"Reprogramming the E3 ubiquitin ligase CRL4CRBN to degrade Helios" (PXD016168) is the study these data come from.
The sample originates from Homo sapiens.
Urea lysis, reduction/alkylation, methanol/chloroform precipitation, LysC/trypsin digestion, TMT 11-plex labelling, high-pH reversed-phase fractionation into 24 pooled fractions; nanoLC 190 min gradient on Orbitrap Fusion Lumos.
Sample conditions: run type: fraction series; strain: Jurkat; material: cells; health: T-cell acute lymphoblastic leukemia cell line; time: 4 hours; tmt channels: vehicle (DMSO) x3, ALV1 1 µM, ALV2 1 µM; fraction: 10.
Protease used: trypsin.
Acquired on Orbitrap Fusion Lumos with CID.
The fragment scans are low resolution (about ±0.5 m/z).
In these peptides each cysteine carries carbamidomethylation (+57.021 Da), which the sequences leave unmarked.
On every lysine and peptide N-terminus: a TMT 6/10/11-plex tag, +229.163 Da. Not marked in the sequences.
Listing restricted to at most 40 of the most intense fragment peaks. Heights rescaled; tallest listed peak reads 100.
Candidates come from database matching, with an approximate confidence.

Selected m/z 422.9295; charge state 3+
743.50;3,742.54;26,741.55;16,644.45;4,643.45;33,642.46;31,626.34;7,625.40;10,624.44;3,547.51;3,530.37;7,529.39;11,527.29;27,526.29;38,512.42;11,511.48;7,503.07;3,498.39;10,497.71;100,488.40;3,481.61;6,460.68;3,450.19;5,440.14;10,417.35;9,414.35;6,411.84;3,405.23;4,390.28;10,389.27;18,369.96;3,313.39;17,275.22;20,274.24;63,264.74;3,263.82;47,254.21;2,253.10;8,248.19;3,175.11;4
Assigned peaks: 175.11 -> y1 +R | 274.24 -> y2 +V | 389.27 -> y3 +D | 526.29 -> y4 +H | 263.82 -> y4++ | 625.40 -> y5 +V | 313.39 -> y5++ | 369.96 -> y6++ +L | 529.39 -> b3 +VLS | 642.46 -> b4 +L | 741.55 -> b5 +V | 440.14 -> b6++ +H | 497.71 -> b7++ +D | 511.48 -> b3-H2O | 624.44 -> b4-H2O | 488.40 -> b7-H2O++ | 414.35 -> a2 | 417.35 -> precursor-H2O+++
Leading candidate: VLSLVHDVR
Probability: 0.99
Modified residues: only the fixed ones; Molecular formula: C54[13C]4H100N15[15N]O15; Monoisotopic mass: 1265.7659 Da; Cleavages seen: 6 of 8; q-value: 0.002; Residues the ladder does not order: V1-S3